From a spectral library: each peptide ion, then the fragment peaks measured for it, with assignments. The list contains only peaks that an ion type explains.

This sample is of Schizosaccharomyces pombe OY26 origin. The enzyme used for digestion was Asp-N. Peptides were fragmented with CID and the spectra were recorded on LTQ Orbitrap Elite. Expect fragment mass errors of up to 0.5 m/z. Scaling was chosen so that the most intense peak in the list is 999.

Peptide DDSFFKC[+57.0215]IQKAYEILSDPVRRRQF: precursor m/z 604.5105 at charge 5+
231.02 86 b2
480.24 999 y7 2+
580.87 202 y9 2+
620.74 328 b15 3+ or y15-H2O 3+
637.62 542 y10 2+
694.19 483 y11 2+
758.61 207 y12 2+
760.84 351 y18 3+
839.98 134 y13 2+
Confidence in the match: 99%